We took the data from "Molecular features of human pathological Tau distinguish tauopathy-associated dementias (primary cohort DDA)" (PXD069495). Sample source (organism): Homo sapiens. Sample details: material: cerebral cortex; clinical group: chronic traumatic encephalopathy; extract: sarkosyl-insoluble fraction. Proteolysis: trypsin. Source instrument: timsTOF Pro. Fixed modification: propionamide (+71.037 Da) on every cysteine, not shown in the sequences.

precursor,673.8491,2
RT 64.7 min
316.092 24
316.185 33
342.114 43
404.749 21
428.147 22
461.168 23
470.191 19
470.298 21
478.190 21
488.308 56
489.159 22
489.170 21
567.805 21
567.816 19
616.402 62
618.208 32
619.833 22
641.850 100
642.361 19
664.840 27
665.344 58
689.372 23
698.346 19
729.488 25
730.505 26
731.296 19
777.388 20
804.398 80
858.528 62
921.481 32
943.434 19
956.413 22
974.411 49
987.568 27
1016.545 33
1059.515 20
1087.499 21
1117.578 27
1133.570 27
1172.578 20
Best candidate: (pyro)-QTM(ox)EELKDLLK (almost certain)
Modifications: cyclisation to pyroglutamate on the N-terminus and oxidation on M3 | Formula: C58H99N13O21S | Calculated monoisotopic mass: 1345.6799 Da | Bonds covered: 8 of 10 | Species: Homo sapiens | Order not shown by the fragments: Q1-T2, L10-K11
Annotation: [(342.114, "b3-H2O"), (461.168, "a4"), (470.298, "y4-H2O"), (488.308, "y4"), (489.170, "b4"), (567.805, "y9++"), (616.402, "y5"), (618.208, "b5"), (641.850, "prec-CH4SO++"), (664.840, "prec-H2O++"), (729.488, "y6"), (731.296, "b6"), (858.528, "y7"), (956.413, "b8-H2O"), (974.411, "b8"), (987.568, "y8"), (1087.499, "b9"), (1117.578, "y9-NH3")]